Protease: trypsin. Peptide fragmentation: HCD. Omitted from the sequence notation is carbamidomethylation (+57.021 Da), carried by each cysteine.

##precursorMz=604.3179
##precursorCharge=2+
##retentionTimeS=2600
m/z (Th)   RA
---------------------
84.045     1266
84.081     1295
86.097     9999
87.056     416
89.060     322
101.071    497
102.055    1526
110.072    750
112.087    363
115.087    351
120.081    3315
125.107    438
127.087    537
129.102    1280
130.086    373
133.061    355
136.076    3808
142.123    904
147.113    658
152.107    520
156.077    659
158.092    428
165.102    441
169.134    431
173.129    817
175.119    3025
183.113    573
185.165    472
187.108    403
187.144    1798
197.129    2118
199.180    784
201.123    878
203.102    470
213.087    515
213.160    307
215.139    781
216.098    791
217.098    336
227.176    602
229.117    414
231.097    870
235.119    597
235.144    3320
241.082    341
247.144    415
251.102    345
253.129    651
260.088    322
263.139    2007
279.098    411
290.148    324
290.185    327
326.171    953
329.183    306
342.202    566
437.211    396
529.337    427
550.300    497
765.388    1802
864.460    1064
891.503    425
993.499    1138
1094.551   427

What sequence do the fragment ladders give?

For the precursor at m/z 604.3179 in charge state 2+, the neutral mass is 1206.621 Da.

y ladder (C-terminus first), start = water + proton (19.018):
y1 175.119: +156.101 = R
y2 290.148: +115.029 = D
y3 437.211: +147.063 = F
y4 550.300: +113.089 = L/I
y6 765.388: +215.088 = possibly N + T, or Q + S (order not shown)
y7 864.460: +99.072 = V
y8 993.499: +129.039 = E
y9 1094.551: +101.052 = T
Gap between the last y ion and the whole peptide (MH+): 113.08 = L/I

These steps get as far as LTEV<gap 215.088>LFDR, leaving the gaps open. L stands for leucine or isoleucine, which have the same mass.

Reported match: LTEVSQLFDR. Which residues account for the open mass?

215.088 Da is SQ, whose residues add up to 215.091.
The peptide's calculated mass is 1206.624 Da.

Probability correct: 99%
Interpreted peaks: L/I immonium = 86.097 | F immonium = 120.081 | y1 = 175.119 | b2-H2O = 197.129 | y6 = 765.388 | a2 = 187.144 | E immonium = 102.055 | E-H2O immonium = 84.045 | y8 = 993.499 | y7 = 864.460 | b3-H2O = 326.171 | EV-CO internal = 201.123 | TE internal = 231.097 | SQ internal = 216.098 | b2 = 215.139 | TE-H2O internal = 213.087 | Q immonium = 101.071 | y4 = 550.300 | TE-CO internal = 203.102 | y1-NH3 = 158.092 | y9 = 1094.551 | EV internal = 229.117 | VS internal = 187.108 | y3 = 437.211 | R-NH3 immonium = 112.087 | y2 = 290.148 | SQL internal = 329.183